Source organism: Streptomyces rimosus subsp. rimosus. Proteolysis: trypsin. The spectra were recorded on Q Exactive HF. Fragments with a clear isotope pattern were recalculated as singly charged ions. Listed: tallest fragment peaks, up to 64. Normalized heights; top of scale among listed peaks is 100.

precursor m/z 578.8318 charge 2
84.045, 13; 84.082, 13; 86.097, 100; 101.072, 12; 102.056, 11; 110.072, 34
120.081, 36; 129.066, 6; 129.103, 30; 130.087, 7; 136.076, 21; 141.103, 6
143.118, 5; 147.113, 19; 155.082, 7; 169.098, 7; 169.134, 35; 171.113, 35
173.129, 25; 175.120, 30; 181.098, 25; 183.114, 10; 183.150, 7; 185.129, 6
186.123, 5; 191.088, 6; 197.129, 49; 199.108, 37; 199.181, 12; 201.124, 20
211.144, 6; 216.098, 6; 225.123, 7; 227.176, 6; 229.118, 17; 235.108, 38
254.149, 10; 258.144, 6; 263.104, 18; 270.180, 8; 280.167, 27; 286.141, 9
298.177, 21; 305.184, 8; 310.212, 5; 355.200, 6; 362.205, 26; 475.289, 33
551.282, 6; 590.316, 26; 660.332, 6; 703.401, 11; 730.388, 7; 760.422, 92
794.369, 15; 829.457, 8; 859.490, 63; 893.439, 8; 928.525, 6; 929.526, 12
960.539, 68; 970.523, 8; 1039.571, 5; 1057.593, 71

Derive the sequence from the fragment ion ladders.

The precursor m/z of 578.8318 at charge 2+ translates to a neutral mass of 1155.649 Da.

y ions in order from the C-terminus, measured from water plus a proton (19.018):
y1 147.113: +128.095 = K
y3 305.184: +158.071 = a gap consistent with A + S, or G + T
y4 362.205: +57.021 = G
y5 475.289: +113.084 = L/I
y6 590.316: +115.027 = D
y7 703.401: +113.085 = L/I
y8 760.422: +57.021 = G
y9 859.490: +99.068 = V
y10 960.539: +101.049 = T
y11 1057.593: +97.054 = P
From the final y ion to the full peptide (MH+): 99.06 = V

From a start of one proton (1.007), the b ions read from the N-terminal end:
b2 197.129: +196.122 = a gap consistent with P + V
b3 298.177: +101.048 = T

Together the steps give VPTVGLDLG[158.071]K, with each open stretch written as its mass. Mass does not tell L from I, so L stands for either.

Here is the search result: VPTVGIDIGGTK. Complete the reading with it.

GT accounts for the 158.071 gap (calc. 158.069).
Whole peptide: calculated 1155.650 Da, measured 1155.649.

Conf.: confident
Peaks accounted for: 84.082 = immonium K-NH3, 86.097 = immonium L/I, 129.103 = y1-H2O, 130.087 = y1-NH3, 143.118 = int. GI-CO, 147.113 = y1, 169.134 = a2, 171.113 = int. GI, 173.129 = int. TV-CO, 181.098 = int. PT-H2O, 183.114 = int. TV-H2O, 197.129 = b2, 199.108 = int. PT, 201.124 = int. TV, 216.098 = int. GGT, 229.118 = int. ID, 258.144 = int. TVG, 270.180 = a3, 280.167 = b3-H2O, 286.141 = int. GID, 298.177 = b3, 305.184 = y3, 355.200 = int. PTVG, 362.205 = y4, 475.289 = y5, 590.316 = y6, 703.401 = y7, 760.422 = y8, 859.490 = y9, 960.539 = y10, 1057.593 = y11